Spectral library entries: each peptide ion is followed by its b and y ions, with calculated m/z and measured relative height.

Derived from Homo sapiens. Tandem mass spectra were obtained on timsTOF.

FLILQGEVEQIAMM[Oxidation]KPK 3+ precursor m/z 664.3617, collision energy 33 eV
374.244,44(b3)  650.336,45(y5)  721.374,53(y6)  752.879,97(y13++)  809.421,100(y14++)
834.458,45(y7)  865.963,42(y15++)  1091.559,65(y9)

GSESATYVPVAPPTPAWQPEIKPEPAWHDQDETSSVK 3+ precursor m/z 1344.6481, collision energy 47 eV
521.293,58(y5)  696.284,37(b7)  795.352,100(b8)  892.405,23(b9)  991.473,46(b10)
1062.510,21(b11)  1619.296,40(y29++)

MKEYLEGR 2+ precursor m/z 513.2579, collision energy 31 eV
260.143,56(b2)  361.183,17(y3)  389.185,16(b3)  474.267,49(y4)  552.249,33(b4)
637.330,82(y5)  665.333,33(b5)  766.373,100(y6)  794.375,46(b6)  851.397,40(b7)
894.468,29(y7)

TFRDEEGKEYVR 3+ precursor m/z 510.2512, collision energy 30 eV
274.187,24(y2)  347.698,17(y5++)  376.208,51(y6++)  389.672,36(b6++)  405.224,48(b3)
437.251,43(y3)  440.730,76(y7++)  520.251,57(b4)  566.293,100(y4)  628.283,29(b10++)
640.815,28(y10++)  649.294,29(b5)  694.388,28(y5)  714.349,59(y11++)  751.410,49(y6)
778.337,37(b6)  835.358,60(b7)  963.453,23(b8)  1255.559,41(b10)

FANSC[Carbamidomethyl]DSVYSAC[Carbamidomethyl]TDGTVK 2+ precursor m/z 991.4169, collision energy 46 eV
333.156,68(b3)  404.250,27(y4)  420.188,96(b4)  620.325,64(y6)  695.245,59(b6)
780.356,43(y7)  782.277,70(b7)  851.393,100(y8)  881.346,59(b8)  938.425,49(y9)
1044.409,58(b9)  1101.488,48(y10)  1200.557,41(y11)  1562.646,46(y14)

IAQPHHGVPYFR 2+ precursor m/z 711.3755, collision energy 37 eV
485.251,46(y3)  547.299,58(b5)  582.303,48(y4)  681.372,11(y5)  684.358,30(b6)
738.393,100(y6)  741.379,60(b7)  840.448,47(b8)  875.452,24(y7)  1109.564,38(y9)
1237.623,52(y10)

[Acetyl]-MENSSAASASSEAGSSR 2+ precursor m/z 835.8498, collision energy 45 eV
417.144,100(b3)  477.242,68(y5)  606.284,37(y6)  662.245,20(b6)  733.282,36(b7)
780.348,64(y8)  851.385,50(y9)  938.417,94(y10)  1009.454,25(y11)  1080.492,48(y12)
1167.524,43(y13)  1254.556,73(y14)

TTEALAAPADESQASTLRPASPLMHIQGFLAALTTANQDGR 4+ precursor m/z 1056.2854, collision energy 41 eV
403.182,28(b4)  587.304,22(b6)  658.341,100(b7)  755.393,48(b8)  761.354,30(y7)
1046.522,28(y10)  1117.560,40(y11)  1496.745,8(b29++)

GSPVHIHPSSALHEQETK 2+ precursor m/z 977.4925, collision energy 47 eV
505.262,71(y4)  591.325,58(b6)  634.304,100(y5)  728.384,26(b7)  771.363,55(y6)
1129.548,65(y10)  1183.622,73(b12)  1226.601,19(y11)

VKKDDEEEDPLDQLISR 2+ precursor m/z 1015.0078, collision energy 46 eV
375.235,67(y3)  586.320,50(b5)  616.378,36(y5)  941.541,100(y8)  973.447,32(b8)
1056.568,40(y9)  1088.474,41(b9)  1185.611,54(y10)

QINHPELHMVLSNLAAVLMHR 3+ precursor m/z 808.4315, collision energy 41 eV
443.218,20(y3)  485.249,100(b8++)  493.252,20(b4)  550.769,42(b9++)  556.302,17(y4)
556.306,23(y10++)  600.303,65(b10++)  612.848,52(y11++)  655.371,22(y5)  656.845,62(b11++)
662.382,39(y12++)  700.361,27(b12++)  719.347,16(b6)  726.408,40(y6)  757.383,26(b13++)
796.432,26(y14++)  797.445,63(y7)  813.925,22(b14++)  832.431,46(b7)  849.443,28(b15++)
910.529,24(y8)  917.495,31(y16++)  966.021,25(y17++)  969.490,12(b8)  1024.572,20(y9)
1034.551,30(y18++)  1091.572,29(y19++)  1100.531,20(b9)  1111.604,19(y10)  1125.088,14(b20++)
1199.599,21(b10)  1224.688,25(y11)  1312.683,10(b11)  1323.757,16(y12)  1454.797,16(y13)